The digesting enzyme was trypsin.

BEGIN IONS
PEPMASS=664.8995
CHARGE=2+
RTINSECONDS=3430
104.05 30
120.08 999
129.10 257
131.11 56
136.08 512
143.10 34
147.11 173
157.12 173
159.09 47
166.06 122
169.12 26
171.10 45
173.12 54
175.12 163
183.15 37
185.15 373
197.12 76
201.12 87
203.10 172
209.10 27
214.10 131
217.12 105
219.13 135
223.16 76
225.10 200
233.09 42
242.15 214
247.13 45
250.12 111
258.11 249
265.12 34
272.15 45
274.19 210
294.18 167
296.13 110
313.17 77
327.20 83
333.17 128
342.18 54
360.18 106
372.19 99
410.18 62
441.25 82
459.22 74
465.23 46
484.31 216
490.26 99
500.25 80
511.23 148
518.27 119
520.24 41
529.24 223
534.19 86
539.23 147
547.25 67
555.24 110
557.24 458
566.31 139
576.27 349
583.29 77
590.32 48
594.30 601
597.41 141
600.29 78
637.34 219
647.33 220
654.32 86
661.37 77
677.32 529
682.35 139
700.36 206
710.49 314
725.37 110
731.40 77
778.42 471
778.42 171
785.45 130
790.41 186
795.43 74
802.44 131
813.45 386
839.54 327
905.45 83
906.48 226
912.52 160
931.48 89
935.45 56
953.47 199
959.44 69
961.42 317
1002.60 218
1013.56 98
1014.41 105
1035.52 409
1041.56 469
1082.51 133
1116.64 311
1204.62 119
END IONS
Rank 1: LVNYEILPVLR (prob. 90%)
Modifications: none | Molecular formula: C63H105N15O16 | Theoretical neutral mass: 1327.7864 Da | Precursor mass error: -1.4 ppm | Matched intensity: 13% | Stretches of unproven order: L1-V2, L7-L10
Fragment annotation: immonium Y = 136.08; y1 = 175.12; b3 = 327.20; b4 = 490.26; y5 = 597.41; y6 = 710.49; y7 = 839.54; y8 = 1002.60; y9 = 1116.64
Probable co-eluting peptide: IRDDISIVEYLTSEANR, 3+, precursor 665.34. Ions: b4 = 500.25; y5 = 576.27; y6 = 677.32; b6 = 700.36; y7 = 790.41; b7 = 813.45; b8 = 912.52; y8 = 953.47; b9 = 1041.56; y9 = 1082.51; b10 = 1204.62